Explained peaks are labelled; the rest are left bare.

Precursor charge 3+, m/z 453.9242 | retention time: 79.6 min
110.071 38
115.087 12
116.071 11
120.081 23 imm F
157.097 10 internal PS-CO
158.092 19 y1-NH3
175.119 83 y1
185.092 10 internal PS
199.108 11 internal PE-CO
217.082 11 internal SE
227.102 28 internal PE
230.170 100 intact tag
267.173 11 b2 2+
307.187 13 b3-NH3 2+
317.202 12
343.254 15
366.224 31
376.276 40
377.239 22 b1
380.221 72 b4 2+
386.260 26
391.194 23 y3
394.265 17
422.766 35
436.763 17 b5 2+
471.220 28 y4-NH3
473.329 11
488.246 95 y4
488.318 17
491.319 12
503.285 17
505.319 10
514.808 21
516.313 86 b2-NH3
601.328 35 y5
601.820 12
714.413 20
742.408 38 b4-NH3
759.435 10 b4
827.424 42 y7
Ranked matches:
#1 (tmt)-FRPELPSER | 0.99
Molecular formula: C58[13C]4H99N16[15N]O17
Mass error: -0.1 ppm
Intensity explained: 69%
Precursor neutral mass: 1358.751 Da
Residues the ladder does not order: P3-E4, S7-E8

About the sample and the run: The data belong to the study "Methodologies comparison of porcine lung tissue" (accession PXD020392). The material is from Sus scrofa domesticus. The sample: material: lung tissue; tmt mix: control and hydrogen sulfide inhalation lung samples; fraction: fraction 4. Protease for the digest: trypsin. MS2 spectra: HCD, acquired on Orbitrap Fusion Lumos.